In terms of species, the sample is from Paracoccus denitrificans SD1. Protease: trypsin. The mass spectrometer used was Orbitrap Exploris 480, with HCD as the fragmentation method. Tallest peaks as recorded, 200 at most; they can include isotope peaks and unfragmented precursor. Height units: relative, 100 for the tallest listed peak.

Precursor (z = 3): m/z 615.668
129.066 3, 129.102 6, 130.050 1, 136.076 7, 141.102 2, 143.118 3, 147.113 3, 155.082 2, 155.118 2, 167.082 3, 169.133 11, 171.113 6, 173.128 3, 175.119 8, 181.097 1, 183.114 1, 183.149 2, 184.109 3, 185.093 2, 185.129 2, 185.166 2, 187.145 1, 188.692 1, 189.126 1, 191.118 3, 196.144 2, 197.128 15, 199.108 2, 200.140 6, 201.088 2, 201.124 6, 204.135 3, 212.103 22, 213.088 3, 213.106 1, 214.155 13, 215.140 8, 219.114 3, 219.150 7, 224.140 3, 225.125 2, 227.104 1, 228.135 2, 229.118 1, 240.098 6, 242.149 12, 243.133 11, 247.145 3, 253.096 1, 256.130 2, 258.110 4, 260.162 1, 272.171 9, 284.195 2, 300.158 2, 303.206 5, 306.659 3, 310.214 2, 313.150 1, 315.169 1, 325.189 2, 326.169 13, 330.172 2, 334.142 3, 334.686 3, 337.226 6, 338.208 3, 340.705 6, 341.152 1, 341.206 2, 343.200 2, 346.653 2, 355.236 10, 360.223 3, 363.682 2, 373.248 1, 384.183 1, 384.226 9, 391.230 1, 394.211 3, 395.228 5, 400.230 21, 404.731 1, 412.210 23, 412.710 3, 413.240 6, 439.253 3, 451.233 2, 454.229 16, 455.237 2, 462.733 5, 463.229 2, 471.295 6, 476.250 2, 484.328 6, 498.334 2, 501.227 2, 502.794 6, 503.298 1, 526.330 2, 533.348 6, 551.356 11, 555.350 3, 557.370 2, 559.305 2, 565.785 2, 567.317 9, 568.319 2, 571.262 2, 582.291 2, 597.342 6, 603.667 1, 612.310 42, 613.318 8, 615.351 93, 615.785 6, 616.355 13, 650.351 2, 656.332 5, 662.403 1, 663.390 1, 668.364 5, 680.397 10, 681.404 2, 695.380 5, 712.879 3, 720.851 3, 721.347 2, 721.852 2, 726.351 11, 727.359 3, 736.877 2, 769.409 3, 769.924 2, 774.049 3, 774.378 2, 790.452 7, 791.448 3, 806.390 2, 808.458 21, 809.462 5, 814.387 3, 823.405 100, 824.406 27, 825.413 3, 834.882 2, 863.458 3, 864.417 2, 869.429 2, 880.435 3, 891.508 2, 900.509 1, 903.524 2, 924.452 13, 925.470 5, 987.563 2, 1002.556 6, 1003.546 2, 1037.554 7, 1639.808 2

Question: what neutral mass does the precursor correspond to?
First m/z − 1.00728, then × 3: 1843.982 Da.

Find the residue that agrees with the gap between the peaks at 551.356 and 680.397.
The interval measures 129.041 and matches glutamate (E), residue mass 129.043.

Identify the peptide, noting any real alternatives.
QILPVEQLTPNPDQPR [99%]

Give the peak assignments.
169.133: internal-PV-CO
171.113: internal-TP-CO
175.119: y(1)
181.097: internal-TP-H2O
184.109: internal-PN-CO
185.093: internal-PD-CO
187.145: internal-LT-CO
197.128: internal-PV
199.108: internal-TP
201.124: internal-VE-CO
212.103: internal-PN
213.088: internal-PD
213.106: internal-PN isotope
214.155: a(2)
215.140: internal-LT
224.140: b(2)-H2O
225.125: b(2)-NH3
229.118: internal-VE
240.098: internal-EQ-H2O
242.149: b(2)
258.110: internal-EQ
272.171: y(2)
306.659: y(5)^2
310.214: internal-LPV
313.150: internal-TPN
325.189: internal-QLT-H2O
326.169: internal-PVE
337.226: b(3)-H2O
338.208: b(3)-NH3
343.200: internal-QLT
355.236: b(3)
363.682: y(6)^2
400.230: y(3)
412.210: y(7)^2
412.710: y(7)^2 isotope
439.253: internal-LPVE
454.229: internal-PVEQ
462.733: y(8)^2
533.348: b(5)-H2O
551.356: b(5)
567.317: internal-PVEQL
568.319: internal-PVEQL isotope
612.310: y(5)
613.318: y(5) isotope
668.364: internal-PVEQLT
680.397: b(6)
681.404: b(6) isotope
726.351: y(6)
727.359: y(6) isotope
736.877: y(13)-H2O^2
790.452: b(7)-H2O
806.390: y(7)-NH3
808.458: b(7)
809.462: b(7) isotope
823.405: y(7)
824.406: y(7) isotope
825.413: y(7) 2nd isotope
903.524: b(8)-H2O
924.452: y(8)
1037.554: y(9)

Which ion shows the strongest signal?
m/z: 823.405 | Ion: y(7) | Description: the last 7 residues (PNPDQPR), charge 1+

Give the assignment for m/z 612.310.
Identity of m/z 612.310: y(5) - the last 5 residues (PDQPR), charge 1+.

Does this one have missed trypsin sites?
It has none.